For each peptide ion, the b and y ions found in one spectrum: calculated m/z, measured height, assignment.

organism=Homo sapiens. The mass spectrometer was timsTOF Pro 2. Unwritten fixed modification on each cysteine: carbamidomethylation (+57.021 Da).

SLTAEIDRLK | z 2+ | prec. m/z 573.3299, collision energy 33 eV
302.17	82	b3
416.30	100	y3
502.25	59	b5
531.32	61	y4
644.41	74	y5
773.45	94	y6
844.49	40	y7
945.54	69	y8

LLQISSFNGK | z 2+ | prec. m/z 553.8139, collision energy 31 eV
318.18	70	y3
355.23	49	b3
465.25	51	y4
552.28	100	y5
555.35	61	b5
639.31	97	y6
752.39	35	y7
880.45	79	y8
993.54	36	y9

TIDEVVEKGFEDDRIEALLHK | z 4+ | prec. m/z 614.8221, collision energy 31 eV
547.82	100	y9(2+)
771.90	99	y13(2+)
835.95	67	y14(2+)
900.47	48	y15(2+)
950.00	40	y16(2+)
979.60	62	y8

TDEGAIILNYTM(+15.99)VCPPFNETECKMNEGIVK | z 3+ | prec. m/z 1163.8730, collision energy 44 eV
898.42	71	y15(2+)
946.95	49	y16(2+)
1026.96	100	y17(2+)
1694.78	48	b15
1694.78	45	y29(2+)

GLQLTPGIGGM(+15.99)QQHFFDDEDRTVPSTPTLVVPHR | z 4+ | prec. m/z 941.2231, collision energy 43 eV
299.17	76	b3
412.26	85	b4
513.30	100	b5
780.46	70	b8
1297.66	92	b13

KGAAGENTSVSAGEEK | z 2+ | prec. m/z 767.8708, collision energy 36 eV
462.22	92	y4
514.26	100	b6
806.39	51	y8
1150.52	48	y11
1388.63	68	b15
1406.64	86	y15